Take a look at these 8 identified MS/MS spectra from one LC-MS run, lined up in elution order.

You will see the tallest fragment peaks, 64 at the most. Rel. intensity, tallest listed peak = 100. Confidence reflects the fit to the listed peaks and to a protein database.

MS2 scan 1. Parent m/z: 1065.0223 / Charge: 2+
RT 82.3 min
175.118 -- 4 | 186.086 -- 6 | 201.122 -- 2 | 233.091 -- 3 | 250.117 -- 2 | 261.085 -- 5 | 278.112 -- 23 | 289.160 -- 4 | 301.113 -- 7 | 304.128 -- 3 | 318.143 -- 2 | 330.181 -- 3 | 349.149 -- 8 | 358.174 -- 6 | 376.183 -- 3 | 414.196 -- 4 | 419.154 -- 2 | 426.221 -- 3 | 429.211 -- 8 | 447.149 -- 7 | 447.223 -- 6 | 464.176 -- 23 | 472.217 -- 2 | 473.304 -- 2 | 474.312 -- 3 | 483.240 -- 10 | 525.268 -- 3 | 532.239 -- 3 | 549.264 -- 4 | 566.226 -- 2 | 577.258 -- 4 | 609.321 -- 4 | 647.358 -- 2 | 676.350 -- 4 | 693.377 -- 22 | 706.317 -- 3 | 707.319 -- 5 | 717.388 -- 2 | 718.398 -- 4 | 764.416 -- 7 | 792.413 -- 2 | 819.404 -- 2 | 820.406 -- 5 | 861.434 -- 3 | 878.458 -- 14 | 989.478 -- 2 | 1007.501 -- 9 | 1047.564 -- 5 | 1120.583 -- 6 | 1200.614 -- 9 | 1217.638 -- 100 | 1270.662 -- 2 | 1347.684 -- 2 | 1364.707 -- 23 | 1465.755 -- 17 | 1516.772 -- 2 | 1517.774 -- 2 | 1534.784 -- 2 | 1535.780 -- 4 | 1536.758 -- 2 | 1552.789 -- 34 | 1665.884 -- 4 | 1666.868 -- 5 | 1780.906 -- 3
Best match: YNADISTFPLENAPIGHNR
Certainty: 99%
Molecular formula: C94H141N27O30
Species: Homo sapiens
Annotated peaks:
175.118 -- 4 y1 | 186.086 -- 6 int. NA | 201.122 -- 2 int. IS | 233.091 -- 3 none | 250.117 -- 2 a2 | 261.085 -- 5 b2-NH3 | 278.112 -- 23 b2 | 289.160 -- 4 y2 | 301.113 -- 7 int. NAD | 304.128 -- 3 none | 318.143 -- 2 none | 330.181 -- 3 none | 349.149 -- 8 b3 | 358.174 -- 6 none | 376.183 -- 3 none | 414.196 -- 4 int. NADI | 419.154 -- 2 none | 426.221 -- 3 y3 | 429.211 -- 8 none | 447.149 -- 7 b4-NH3 | 447.223 -- 6 none | 464.176 -- 23 b4 | 472.217 -- 2 none | 473.304 -- 2 none | 474.312 -- 3 none | 483.240 -- 10 y4 | 525.268 -- 3 int. PLENA | 532.239 -- 3 none | 549.264 -- 4 a5 | 566.226 -- 2 none | 577.258 -- 4 b5 | 609.321 -- 4 y11++ | 647.358 -- 2 none | 676.350 -- 4 y6-NH3 | 693.377 -- 22 y6 | 706.317 -- 3 none | 707.319 -- 5 none | 717.388 -- 2 none | 718.398 -- 4 none | 764.416 -- 7 y7 | 792.413 -- 2 none | 819.404 -- 2 none | 820.406 -- 5 none | 861.434 -- 3 y8-NH3 | 878.458 -- 14 y8 | 989.478 -- 2 y9-H2O | 1007.501 -- 9 y9 | 1047.564 -- 5 none | 1120.583 -- 6 y10 | 1200.614 -- 9 y11-NH3 | 1217.638 -- 100 y11 | 1270.662 -- 2 none | 1347.684 -- 2 y12-NH3 | 1364.707 -- 23 y12 | 1465.755 -- 17 y13 | 1516.772 -- 2 none | 1517.774 -- 2 none | 1534.784 -- 2 y14-H2O | 1535.780 -- 4 y14-NH3 | 1536.758 -- 2 none | 1552.789 -- 34 y14 | 1665.884 -- 4 y15 | 1666.868 -- 5 none | 1780.906 -- 3 y16

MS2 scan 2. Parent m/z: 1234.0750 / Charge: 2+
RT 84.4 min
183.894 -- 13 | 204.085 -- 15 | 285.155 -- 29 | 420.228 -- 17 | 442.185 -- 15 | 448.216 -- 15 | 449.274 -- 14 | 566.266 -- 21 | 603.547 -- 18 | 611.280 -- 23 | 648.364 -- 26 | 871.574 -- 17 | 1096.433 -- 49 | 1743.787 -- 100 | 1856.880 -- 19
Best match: GLNYYLPMVEEDEHEPKFEK
Certainty: 90%
Molecular formula: C112H163N25O36S
Species: Homo sapiens
Annotated peaks:
183.894 -- 13 none | 204.085 -- 15 none | 285.155 -- 29 b3 | 420.228 -- 17 none | 442.185 -- 15 none | 448.216 -- 15 b4 | 449.274 -- 14 none | 566.266 -- 21 none | 603.547 -- 18 none | 611.280 -- 23 b5 | 648.364 -- 26 y5 | 871.574 -- 17 none | 1096.433 -- 49 none | 1743.787 -- 100 y14 | 1856.880 -- 19 y15

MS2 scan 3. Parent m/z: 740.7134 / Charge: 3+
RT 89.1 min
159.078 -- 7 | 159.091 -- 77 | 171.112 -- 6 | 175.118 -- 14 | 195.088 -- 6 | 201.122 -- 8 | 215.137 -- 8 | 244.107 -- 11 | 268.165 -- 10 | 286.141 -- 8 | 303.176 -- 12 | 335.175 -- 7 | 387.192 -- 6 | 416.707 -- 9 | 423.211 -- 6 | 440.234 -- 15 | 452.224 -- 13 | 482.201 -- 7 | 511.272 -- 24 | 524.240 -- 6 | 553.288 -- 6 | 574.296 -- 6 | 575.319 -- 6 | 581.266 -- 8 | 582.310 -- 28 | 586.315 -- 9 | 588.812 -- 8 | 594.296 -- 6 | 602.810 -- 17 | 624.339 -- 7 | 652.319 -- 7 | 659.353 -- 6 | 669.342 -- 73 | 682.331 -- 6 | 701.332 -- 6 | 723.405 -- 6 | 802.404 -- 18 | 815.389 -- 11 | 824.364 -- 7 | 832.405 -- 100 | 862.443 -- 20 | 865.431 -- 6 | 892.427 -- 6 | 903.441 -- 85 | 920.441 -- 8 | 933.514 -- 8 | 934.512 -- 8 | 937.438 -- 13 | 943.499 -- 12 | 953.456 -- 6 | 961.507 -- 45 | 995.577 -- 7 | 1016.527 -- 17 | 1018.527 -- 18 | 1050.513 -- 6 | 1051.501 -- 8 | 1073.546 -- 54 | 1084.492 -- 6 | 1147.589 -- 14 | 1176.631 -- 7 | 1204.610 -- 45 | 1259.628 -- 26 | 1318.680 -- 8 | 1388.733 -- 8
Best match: GPLLGHTDAVWGLAYSAAHQR
Certainty: 99%
Molecular formula: C100H150N30O28
Species: Homo sapiens
Annotated peaks:
159.078 -- 7 int. SA | 159.091 -- 77 imm(W) | 171.112 -- 6 int. LG | 175.118 -- 14 y1 | 195.088 -- 6 int. GH | 201.122 -- 8 none | 215.137 -- 8 none | 244.107 -- 11 int. WG | 268.165 -- 10 b3 | 286.141 -- 8 int. DAV | 303.176 -- 12 y2 | 335.175 -- 7 y6++ | 387.192 -- 6 none | 416.707 -- 9 y7++ | 423.211 -- 6 y3-NH3 | 440.234 -- 15 y3 | 452.224 -- 13 y8++ | 482.201 -- 7 none | 511.272 -- 24 y4 | 524.240 -- 6 none | 553.288 -- 6 none | 574.296 -- 6 b11++ | 575.319 -- 6 none | 581.266 -- 8 none | 582.310 -- 28 y5 | 586.315 -- 9 none | 588.812 -- 8 none | 594.296 -- 6 none | 602.810 -- 17 b12++ | 624.339 -- 7 none | 652.319 -- 7 y6-NH3 | 659.353 -- 6 b13++ | 669.342 -- 73 y6 | 682.331 -- 6 none | 701.332 -- 6 none | 723.405 -- 6 none | 802.404 -- 18 none | 815.389 -- 11 none | 824.364 -- 7 none | 832.405 -- 100 y7 | 862.443 -- 20 b9 | 865.431 -- 6 none | 892.427 -- 6 none | 903.441 -- 85 y8 | 920.441 -- 8 y17++ | 933.514 -- 8 a10 | 934.512 -- 8 a10 iso1 | 937.438 -- 13 none | 943.499 -- 12 b10-H2O | 953.456 -- 6 none | 961.507 -- 45 b10 | 995.577 -- 7 none | 1016.527 -- 17 y9 | 1018.527 -- 18 none | 1050.513 -- 6 none | 1051.501 -- 8 none | 1073.546 -- 54 y10 | 1084.492 -- 6 none | 1147.589 -- 14 b11 | 1176.631 -- 7 none | 1204.610 -- 45 b12 | 1259.628 -- 26 y11 | 1318.680 -- 8 none | 1388.733 -- 8 b14

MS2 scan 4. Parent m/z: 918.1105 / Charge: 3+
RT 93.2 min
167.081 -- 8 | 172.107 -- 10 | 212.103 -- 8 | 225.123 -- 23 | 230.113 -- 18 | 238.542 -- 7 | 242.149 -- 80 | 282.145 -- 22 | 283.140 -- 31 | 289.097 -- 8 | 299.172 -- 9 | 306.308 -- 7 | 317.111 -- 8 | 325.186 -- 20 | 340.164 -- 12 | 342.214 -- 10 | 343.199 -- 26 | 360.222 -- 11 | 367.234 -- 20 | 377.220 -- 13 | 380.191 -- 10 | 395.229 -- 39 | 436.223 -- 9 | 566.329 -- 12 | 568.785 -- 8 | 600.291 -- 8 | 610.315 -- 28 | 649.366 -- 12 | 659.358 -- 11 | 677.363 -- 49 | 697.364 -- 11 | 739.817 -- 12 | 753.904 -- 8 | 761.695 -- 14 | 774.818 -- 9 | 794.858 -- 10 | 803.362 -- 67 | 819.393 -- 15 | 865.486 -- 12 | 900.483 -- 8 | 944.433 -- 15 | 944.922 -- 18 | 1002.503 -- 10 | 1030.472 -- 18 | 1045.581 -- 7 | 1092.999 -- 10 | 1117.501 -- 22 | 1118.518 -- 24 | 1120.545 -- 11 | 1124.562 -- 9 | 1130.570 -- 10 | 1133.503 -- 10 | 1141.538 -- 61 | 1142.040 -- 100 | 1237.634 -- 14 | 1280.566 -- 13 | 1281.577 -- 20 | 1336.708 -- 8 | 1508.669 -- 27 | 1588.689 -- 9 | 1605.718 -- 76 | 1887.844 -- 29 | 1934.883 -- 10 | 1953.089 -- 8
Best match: LQTQPPSLPGQPPMYSGTFDC[+57.0215]FRK
Certainty: 90%
Molecular formula: C123H186N32O36S2
Species: Homo sapiens
Annotated peaks:
167.081 -- 8 none | 172.107 -- 10 none | 212.103 -- 8 int. QT-H2O | 225.123 -- 23 b2-NH3 | 230.113 -- 18 int. QT | 238.542 -- 7 none | 242.149 -- 80 b2 | 282.145 -- 22 int. PPS | 283.140 -- 31 int. PGQ | 289.097 -- 8 none | 299.172 -- 9 none | 306.308 -- 7 none | 317.111 -- 8 none | 325.186 -- 20 b3-H2O | 340.164 -- 12 none | 342.214 -- 10 none | 343.199 -- 26 b3 | 360.222 -- 11 none | 367.234 -- 20 none | 377.220 -- 13 none | 380.191 -- 10 int. PGQP | 395.229 -- 39 int. PPSL | 436.223 -- 9 none | 566.329 -- 12 none | 568.785 -- 8 none | 600.291 -- 8 none | 610.315 -- 28 y4 | 649.366 -- 12 none | 659.358 -- 11 none | 677.363 -- 49 none | 697.364 -- 11 none | 739.817 -- 12 none | 753.904 -- 8 none | 761.695 -- 14 none | 774.818 -- 9 none | 794.858 -- 10 y13-NH3++ | 803.362 -- 67 y13++ | 819.393 -- 15 none | 865.486 -- 12 b8 | 900.483 -- 8 none | 944.433 -- 15 y16++ | 944.922 -- 18 none | 1002.503 -- 10 none | 1030.472 -- 18 y8 | 1045.581 -- 7 none | 1092.999 -- 10 y19++ | 1117.501 -- 22 y9 | 1118.518 -- 24 none | 1120.545 -- 11 none | 1124.562 -- 9 none | 1130.570 -- 10 b11-NH3 | 1133.503 -- 10 none | 1141.538 -- 61 y20++ | 1142.040 -- 100 y20++ iso1 | 1237.634 -- 14 none | 1280.566 -- 13 y10 | 1281.577 -- 20 y10 iso1 | 1336.708 -- 8 none | 1508.669 -- 27 y12 | 1588.689 -- 9 y13-NH3 | 1605.718 -- 76 y13 | 1887.844 -- 29 y16 | 1934.883 -- 10 none | 1953.089 -- 8 none

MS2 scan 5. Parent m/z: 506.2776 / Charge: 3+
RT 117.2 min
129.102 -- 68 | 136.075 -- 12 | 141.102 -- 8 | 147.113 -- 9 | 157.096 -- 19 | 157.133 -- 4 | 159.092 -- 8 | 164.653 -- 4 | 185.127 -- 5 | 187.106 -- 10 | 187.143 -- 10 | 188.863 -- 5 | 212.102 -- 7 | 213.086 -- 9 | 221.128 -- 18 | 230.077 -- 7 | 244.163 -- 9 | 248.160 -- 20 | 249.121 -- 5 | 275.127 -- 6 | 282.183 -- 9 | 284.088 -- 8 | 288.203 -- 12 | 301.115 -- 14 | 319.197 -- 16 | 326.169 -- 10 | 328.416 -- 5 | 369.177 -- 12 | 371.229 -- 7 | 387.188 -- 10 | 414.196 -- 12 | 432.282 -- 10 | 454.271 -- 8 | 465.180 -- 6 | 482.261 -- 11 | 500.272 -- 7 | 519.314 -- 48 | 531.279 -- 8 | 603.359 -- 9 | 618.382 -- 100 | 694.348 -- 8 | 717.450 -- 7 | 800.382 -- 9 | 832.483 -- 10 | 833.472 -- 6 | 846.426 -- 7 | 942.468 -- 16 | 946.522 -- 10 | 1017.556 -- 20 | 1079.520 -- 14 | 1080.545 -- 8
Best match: GVETIANDVVSLATK
Certainty: 99%
Molecular formula: C65H113N17O24
Species: Homo sapiens
Annotated peaks:
129.102 -- 68 a2 | 136.075 -- 12 none | 141.102 -- 8 none | 147.113 -- 9 y1 | 157.096 -- 19 b2 | 157.133 -- 4 int. IA-CO | 159.092 -- 8 none | 164.653 -- 4 none | 185.127 -- 5 int. IA | 187.106 -- 10 int. VS | 187.143 -- 10 none | 188.863 -- 5 none | 212.102 -- 7 none | 213.086 -- 9 none | 221.128 -- 18 none | 230.077 -- 7 int. ND | 244.163 -- 9 none | 248.160 -- 20 y2 | 249.121 -- 5 none | 275.127 -- 6 none | 282.183 -- 9 none | 284.088 -- 8 none | 288.203 -- 12 none | 301.115 -- 14 int. AND | 319.197 -- 16 y3 | 326.169 -- 10 none | 328.416 -- 5 none | 369.177 -- 12 b4-H2O | 371.229 -- 7 int. VSLA | 387.188 -- 10 b4 | 414.196 -- 12 int. IAND | 432.282 -- 10 y4 | 454.271 -- 8 none | 465.180 -- 6 none | 482.261 -- 11 b5-H2O | 500.272 -- 7 b5 | 519.314 -- 48 y5 | 531.279 -- 8 none | 603.359 -- 9 none | 618.382 -- 100 y6 | 694.348 -- 8 none | 717.450 -- 7 y7 | 800.382 -- 9 b8 | 832.483 -- 10 y8 | 833.472 -- 6 none | 846.426 -- 7 none | 942.468 -- 16 none | 946.522 -- 10 y9 | 1017.556 -- 20 y10 | 1079.520 -- 14 none | 1080.545 -- 8 none

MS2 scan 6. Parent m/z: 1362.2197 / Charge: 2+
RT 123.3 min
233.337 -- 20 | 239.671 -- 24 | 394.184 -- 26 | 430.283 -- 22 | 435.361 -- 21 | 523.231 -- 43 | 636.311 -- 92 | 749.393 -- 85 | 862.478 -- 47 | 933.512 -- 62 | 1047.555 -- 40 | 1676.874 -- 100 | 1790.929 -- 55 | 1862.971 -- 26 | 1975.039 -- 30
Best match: ANHAELILANPSPVLIYQISSSETR
Certainty: 90%
Molecular formula: C120H195N33O39
Species: Homo sapiens
Annotated peaks:
233.337 -- 20 none | 239.671 -- 24 none | 394.184 -- 26 b4 | 430.283 -- 22 none | 435.361 -- 21 none | 523.231 -- 43 b5 | 636.311 -- 92 b6 | 749.393 -- 85 b7 | 862.478 -- 47 b8 | 933.512 -- 62 b9 | 1047.555 -- 40 b10 | 1676.874 -- 100 y15 | 1790.929 -- 55 y16 | 1862.971 -- 26 none | 1975.039 -- 30 y18

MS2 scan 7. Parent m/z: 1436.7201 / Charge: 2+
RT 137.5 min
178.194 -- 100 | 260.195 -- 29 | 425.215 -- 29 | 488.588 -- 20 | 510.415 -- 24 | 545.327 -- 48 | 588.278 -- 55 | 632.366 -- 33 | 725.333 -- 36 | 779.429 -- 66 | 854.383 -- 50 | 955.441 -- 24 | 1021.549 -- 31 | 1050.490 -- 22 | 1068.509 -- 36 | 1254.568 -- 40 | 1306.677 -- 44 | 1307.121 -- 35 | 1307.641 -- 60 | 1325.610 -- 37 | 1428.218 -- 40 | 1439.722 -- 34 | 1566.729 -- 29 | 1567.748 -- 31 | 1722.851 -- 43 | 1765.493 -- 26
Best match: SISHYHETLGEALQGVELEFSGLDIK
Certainty: 99%
Molecular formula: C128H198N32O43
Species: Homo sapiens
Annotated peaks:
178.194 -- 100 none | 260.195 -- 29 y2 | 425.215 -- 29 b4 | 488.588 -- 20 none | 510.415 -- 24 none | 545.327 -- 48 y5 | 588.278 -- 55 b5 | 632.366 -- 33 y6 | 725.333 -- 36 b6 | 779.429 -- 66 y7 | 854.383 -- 50 b7 | 955.441 -- 24 b8 | 1021.549 -- 31 y9 | 1050.490 -- 22 b9-H2O | 1068.509 -- 36 b9 | 1254.568 -- 40 b11 | 1306.677 -- 44 y12 | 1307.121 -- 35 b24++ | 1307.641 -- 60 none | 1325.610 -- 37 b12 | 1428.218 -- 40 precursor-NH3++ | 1439.722 -- 34 none | 1566.729 -- 29 b14 | 1567.748 -- 31 none | 1722.851 -- 43 b16 | 1765.493 -- 26 none

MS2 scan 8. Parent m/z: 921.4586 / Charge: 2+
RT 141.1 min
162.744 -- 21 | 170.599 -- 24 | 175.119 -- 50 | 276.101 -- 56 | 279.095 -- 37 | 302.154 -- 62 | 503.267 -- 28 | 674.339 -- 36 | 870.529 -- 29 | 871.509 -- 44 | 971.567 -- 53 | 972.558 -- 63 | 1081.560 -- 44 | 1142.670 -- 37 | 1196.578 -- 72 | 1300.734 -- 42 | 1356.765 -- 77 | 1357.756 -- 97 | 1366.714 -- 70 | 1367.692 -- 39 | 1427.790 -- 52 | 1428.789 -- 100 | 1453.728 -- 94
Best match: SGMISGLDFSDIMVTIR
Certainty: 90%
Molecular formula: C79H132N20O26S2
Species: Homo sapiens
Annotated peaks:
162.744 -- 21 none | 170.599 -- 24 none | 175.119 -- 50 y1 | 276.101 -- 56 b3 | 279.095 -- 37 none | 302.154 -- 62 none | 503.267 -- 28 none | 674.339 -- 36 none | 870.529 -- 29 none | 871.509 -- 44 none | 971.567 -- 53 none | 972.558 -- 63 none | 1081.560 -- 44 y9 | 1142.670 -- 37 none | 1196.578 -- 72 y10 | 1300.734 -- 42 none | 1356.765 -- 77 none | 1357.756 -- 97 none | 1366.714 -- 70 y12 | 1367.692 -- 39 none | 1427.790 -- 52 none | 1428.789 -- 100 none | 1453.728 -- 94 y13
Looks chimeric with: LGMIAGGTGITPMLQLIR [z=2] - b3 302.15, y8 971.57, y13 1356.77, y14 1427.79

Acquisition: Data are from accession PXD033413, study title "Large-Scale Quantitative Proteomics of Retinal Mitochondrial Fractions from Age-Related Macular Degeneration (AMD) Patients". The biological source of the sample is Homo sapiens. Conditions of this sample: material: retinal pigment epithelium, organelle-enriched fraction; clinical group: no AMD (Minnesota Grading System stage 1). Protein digestion was performed with trypsin. Measurements were performed with Orbitrap Fusion Lumos as the instrument.